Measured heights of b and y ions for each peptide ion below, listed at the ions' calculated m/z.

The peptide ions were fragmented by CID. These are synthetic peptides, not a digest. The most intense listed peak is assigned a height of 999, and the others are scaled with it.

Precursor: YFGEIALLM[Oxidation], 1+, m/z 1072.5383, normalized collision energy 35
368.160	11	b3
392.221	22	y3
463.258	113	y4
497.203	23	b4
576.343	77	y5
610.287	74	b5
681.324	271	b6
705.385	33	y6
762.407	61	y7
794.408	680	b7
907.492	999	b8
909.475	6	y8

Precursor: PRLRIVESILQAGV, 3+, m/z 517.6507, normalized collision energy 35
175.108	55	y2
184.126	1	b3^2+
246.145	71	y3
254.161	1	b2
262.177	28	b4^2+
367.245	3	b3
368.253	3	b6^2+
374.203	31	y4
476.290	6	b8^2+
487.287	19	y5
532.832	41	b9^2+
589.374	155	b10^2+
600.372	3	y6
636.430	2	b5
649.396	2	y12^2+
653.404	480	b11^2+
687.404	1	y7
688.922	806	b12^2+
717.433	999	b13^2+
727.446	6	y13^2+
735.499	3	b6
816.446	3	y8
864.541	1	b7
915.515	1	y9
951.573	1	b8
1305.800	2	b11

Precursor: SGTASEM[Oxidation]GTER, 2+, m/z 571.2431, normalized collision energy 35
175.119	337	y1
304.162	610	y2
317.146	235	b4
404.178	333	b5
413.174	242	y7^2+
462.231	605	y4
499.216	964	y9^2+
527.727	268	y10^2+
533.220	220	b6
609.266	631	y5
680.256	83	b7
738.309	753	y6
825.341	999	y7
838.325	164	b9
896.378	423	y8
967.367	104	b10

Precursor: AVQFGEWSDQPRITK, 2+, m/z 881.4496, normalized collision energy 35
248.160	5	y2
299.171	51	b3
361.245	14	y3
429.246	5	y7^2+
446.240	40	b4
503.261	25	b5
517.346	45	y4
565.801	25	y9^2+
614.398	484	y5
630.323	14	y10^2+
632.304	122	b6
658.833	23	y11^2+
701.331	21	b12^2+
732.367	238	y12^2+
742.457	999	y6
757.873	15	b13^2+
796.397	285	y13^2+
808.397	48	b14^2+
818.383	175	b7
845.931	32	y14^2+
857.484	121	y7
905.415	41	b8
944.516	285	y8
1020.442	312	b9
1130.595	357	y9
1148.501	105	b10
1245.553	8	b11
1259.638	78	y10
1316.659	241	y11
1401.655	39	b12
1463.728	123	y12
1514.739	47	b13
1591.786	25	y13
1615.786	44	b14

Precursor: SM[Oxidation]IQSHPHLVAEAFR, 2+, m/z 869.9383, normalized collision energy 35
322.187	12	y2
348.159	18	b3
393.224	72	y3
399.184	1	b7^2+
403.232	4	y7^2+
476.217	11	b4
520.288	16	y9^2+
522.267	20	y4
524.256	6	b9^2+
563.249	22	b5
588.817	6	y10^2+
593.304	147	y5
609.308	12	b11^2+
632.333	32	y11^2+
673.830	14	b12^2+
692.373	113	y6
696.363	26	y12^2+
700.308	132	b6
709.348	10	b13^2+
752.905	109	y13^2+
782.882	22	b14^2+
805.457	88	y7
826.422	20	y14^2+
934.420	30	b8
942.516	87	y8
1039.568	999	y9
1047.504	73	b9
1146.572	94	b10
1176.627	128	y10
1217.609	41	b11
1263.659	110	y11
1346.652	78	b12
1417.689	12	b13
1504.802	12	y13

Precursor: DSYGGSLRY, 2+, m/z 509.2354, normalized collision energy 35
182.081	128	y1
203.066	92	b2
269.653	1	y4^2+
298.164	1	y5^2+
338.182	149	y2
366.130	77	b3
408.206	774	y7^2+
418.698	172	b8^2+
423.151	211	b4
451.266	168	y3
451.722	168	y8^2+
480.173	52	b5
538.298	139	y4
567.205	51	b6
595.320	405	y5
652.341	999	y6
680.289	36	b7
815.405	262	y7
836.390	300	b8
902.437	1	y8

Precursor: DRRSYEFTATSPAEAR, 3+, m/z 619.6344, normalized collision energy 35
175.119	7	y1
188.103	1	y3^2+
214.622	7	b3^2+
223.622	4	y4^2+
246.156	236	y2
258.138	16	b4^2+
272.135	31	b2
272.148	31	y5^2+
315.664	8	y6^2+
339.670	20	b5^2+
366.188	2	y7^2+
375.199	12	y3
404.191	91	b6^2+
428.236	7	b3
446.236	19	y4
452.230	4	y9^2+
477.725	31	b7^2+
515.268	10	b4
528.249	36	b8^2+
543.289	170	y5
563.767	50	b9^2+
590.286	13	y11^2+
614.291	1	b10^2+
630.321	70	y6
657.807	80	b11^2+
678.332	9	b5
706.334	21	b12^2+
715.333	10	y13^2+
731.368	126	y7
741.852	119	b13^2+
793.384	62	y14^2+
802.405	83	y8
806.374	999	b14^2+
807.374	177	b6
841.892	50	b15^2+
871.434	2	y15^2+
903.453	44	y9
954.443	4	b7
1050.521	55	y10
1055.490	1	b8
1126.528	2	b9
1179.564	4	y11
1227.575	1	b10
1314.607	1	b11
1342.627	6	y12
1411.660	1	b12
1429.659	3	y13

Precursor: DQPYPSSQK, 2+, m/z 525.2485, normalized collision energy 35
225.121	13	y4^2+
244.093	300	b2
275.171	13	y2
341.146	117	b3
355.179	8	y6^2+
362.203	14	y3
403.706	241	y7^2+
449.235	21	y4
467.735	76	y8^2+
504.209	122	b4
546.288	121	y5
601.262	21	b5
688.294	22	b6
709.352	55	y6
775.326	27	b7
806.404	999	y7
903.384	50	b8
934.463	4	y8

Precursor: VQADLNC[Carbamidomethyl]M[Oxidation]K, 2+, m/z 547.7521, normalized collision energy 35
228.134	216	b2
294.148	28	y2
299.171	63	b3
341.157	8	y5^2+
414.198	81	b4
434.189	74	y7^2+
454.179	101	y3
498.218	449	y8^2+
527.282	186	b5
568.222	133	y4
641.325	21	b6
681.306	173	y5
796.333	188	y6
801.356	33	b7
867.370	999	y7
948.391	55	b8

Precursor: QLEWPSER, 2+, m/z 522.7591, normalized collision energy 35
175.119	9	y1
242.150	54	b2
244.627	10	y4^2+
304.162	4	y2
337.666	31	y5^2+
371.193	52	b3
391.194	32	y3
458.730	5	y7^2+
488.246	999	y4
557.272	33	b4
654.325	3	b5
674.326	164	y5
741.357	1	b6
803.368	130	y6
870.399	3	b7
916.452	5	y7

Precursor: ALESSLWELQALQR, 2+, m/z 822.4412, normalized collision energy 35
303.178	209	y2
314.171	17	b3
401.203	22	b4
416.262	296	y3
429.246	1	y7^2+
487.299	834	y4
488.235	134	b5
578.827	4	y9^2+
601.319	234	b6
615.357	565	y5
665.859	31	y11^2+
728.441	494	y6
730.381	75	y12^2+
787.398	288	b7
857.484	602	y7
916.441	300	b8
1029.525	397	b9
1043.563	999	y8
1156.647	165	y9
1157.584	534	b10
1228.621	376	b11
1243.679	83	y10
1330.711	98	y11
1341.705	411	b12
1459.754	6	y12
1469.763	181	b13

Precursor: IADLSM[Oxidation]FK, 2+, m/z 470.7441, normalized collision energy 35
147.113	5	y1
185.128	204	b2
264.628	1	y4^2+
294.181	24	y2
300.155	141	b3
321.170	1	y5^2+
378.683	10	y6^2+
413.239	80	b4
414.202	23	y7^2+
441.217	48	y3
500.271	14	b5
528.249	266	y4
641.333	137	y5
647.307	14	b6
756.360	999	y6
794.375	13	b7
827.397	215	y7

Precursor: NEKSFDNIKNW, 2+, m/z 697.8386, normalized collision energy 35
205.097	18	y1
244.093	77	b2
319.140	397	y2
361.161	1	b6^2+
372.188	80	b3
395.198	1	y6^2+
418.183	2	b7^2+
447.235	360	y3
459.220	105	b4
474.725	25	b8^2+
538.772	98	b9^2+
560.319	200	y4
576.296	532	y9^2+
595.794	999	b10^2+
606.288	100	b5
640.817	132	y10^2+
674.362	620	y5
721.315	480	b6
789.389	133	y6
835.358	84	b7
936.457	160	y7
948.442	613	b8
1023.489	426	y8
1076.537	745	b9
1151.584	108	y9
1190.580	21	b10
1280.627	1	y10